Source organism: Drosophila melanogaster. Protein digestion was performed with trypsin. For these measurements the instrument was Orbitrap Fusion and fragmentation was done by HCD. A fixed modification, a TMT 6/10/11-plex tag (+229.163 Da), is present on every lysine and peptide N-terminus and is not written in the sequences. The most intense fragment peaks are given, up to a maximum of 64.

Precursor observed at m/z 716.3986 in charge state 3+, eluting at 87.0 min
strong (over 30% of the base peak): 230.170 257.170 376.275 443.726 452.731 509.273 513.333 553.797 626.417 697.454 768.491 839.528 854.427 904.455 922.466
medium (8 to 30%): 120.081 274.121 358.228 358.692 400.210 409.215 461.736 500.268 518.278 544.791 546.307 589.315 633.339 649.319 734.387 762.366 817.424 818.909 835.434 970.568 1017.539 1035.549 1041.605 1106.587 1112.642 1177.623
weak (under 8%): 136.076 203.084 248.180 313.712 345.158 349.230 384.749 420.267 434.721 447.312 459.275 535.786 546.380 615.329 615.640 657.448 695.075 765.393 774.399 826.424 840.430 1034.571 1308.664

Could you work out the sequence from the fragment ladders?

Neutral precursor mass: 2146.174 Da, from m/z 716.3986 at charge 3+.

Beginning at water plus a proton (19.018), read the y ions from the C-terminus:
y1 376.275: +357.257 = K(+229.16)
y2 513.333: +137.058 = H
y3 626.417: +113.084 = L/I
y4 697.454: +71.037 = A
y5 768.491: +71.037 = A
y6 839.528: +71.037 = A
y7 970.568: +131.040 = M
y8 1041.605: +71.037 = A
y9 1112.642: +71.037 = A
Intact peptide (MH+) less the final y ion: 1034.54 = residues not identified by this step

Series: b; read from: N-terminus; start: a proton (1.007):
b1 358.228: +357.221 = Q with the terminal +229.16
b2 459.275: +101.047 = T
b3 546.307: +87.032 = S
b4 633.339: +87.032 = S
b5 734.387: +101.048 = T
b6 835.434: +101.047 = T
b7 922.466: +87.032 = S
b8 1035.549: +113.083 = L/I
b9 1106.587: +71.038 = A
b10 1177.623: +71.036 = A
b11 1308.664: +131.041 = M

Result: QTSSTTSLAAMAAALHK, 2146.182 Da (calculated). The masses do not tell L from I, so that choice is not read from the ladders.

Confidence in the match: 99%
Ions assigned:
| m/z | ion |
|---|---|
| 513.33 | y2 |
| 376.28 | y1 |
| 922.47 | b7 |
| 904.46 | b7-H2O |
| 230.17 | tag ion |
| 626.42 | y3 |
| 697.45 | y4 |
| 768.49 | y5 |
| 257.17 | y2++ |
| 839.53 | y6 |
| 1177.62 | b10 |
| 1106.59 | b9 |
| 970.57 | y7 |
| 835.43 | b6 |
| 1035.55 | b8 |
| 734.39 | b5 |
| 1041.61 | y8 |
| 633.34 | b4 |
| 817.42 | b6-H2O |
| 546.31 | b3 |
| 358.23 | b1 |
| 274.12 | internal AAM |
| 1017.54 | b8-H2O |
| 1112.64 | y9 |
| 313.71 | y3++ |
| 459.28 | b2 |
| 349.23 | y4++ |
| 384.75 | y5++ |
| 203.08 | internal AM |
| 345.16 | internal AAMA |
| 420.27 | y6++ |
| 615.33 | b4-H2O |
| 1308.66 | b11 |